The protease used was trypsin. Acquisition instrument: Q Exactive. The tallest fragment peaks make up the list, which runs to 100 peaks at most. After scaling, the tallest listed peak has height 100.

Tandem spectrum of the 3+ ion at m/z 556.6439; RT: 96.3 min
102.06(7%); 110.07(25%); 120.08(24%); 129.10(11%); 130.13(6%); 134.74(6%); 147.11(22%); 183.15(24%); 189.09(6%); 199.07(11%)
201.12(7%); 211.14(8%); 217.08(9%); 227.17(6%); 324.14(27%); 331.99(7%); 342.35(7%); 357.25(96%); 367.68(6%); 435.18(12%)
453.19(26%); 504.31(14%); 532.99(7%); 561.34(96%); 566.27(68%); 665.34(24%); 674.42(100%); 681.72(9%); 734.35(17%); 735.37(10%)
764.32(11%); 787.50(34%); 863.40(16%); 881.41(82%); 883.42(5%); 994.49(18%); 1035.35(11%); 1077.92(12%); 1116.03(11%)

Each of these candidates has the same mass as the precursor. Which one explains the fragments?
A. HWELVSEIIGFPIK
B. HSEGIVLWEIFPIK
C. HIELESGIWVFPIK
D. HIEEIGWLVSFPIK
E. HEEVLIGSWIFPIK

HWELVSEIIGFPIK, choice A. Per candidate, the matched b and y ions number 12 for A, 3 for B, 3 for C, 3 for D and 3 for E.

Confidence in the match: confident
Fragment matches:
ion	m/z
imm(E)	102.06
imm(H)	110.07
imm(F)	120.08
y1-H2O	129.10
y1	147.11
internal-PI-CO	183.15
internal-SE-CO	189.09
internal-SE-H2O	199.07
internal-PI	211.14
internal-SE	217.08
internal-II	227.17
b2	324.14
y3	357.25
b6-H2O++	367.68
b3-H2O	435.18
b3	453.19
y4	504.31
y5	561.34
b4	566.27
b5	665.34
y6	674.42
b6-H2O	734.35
y7	787.50
b7-H2O	863.40
b7	881.41
b8	994.49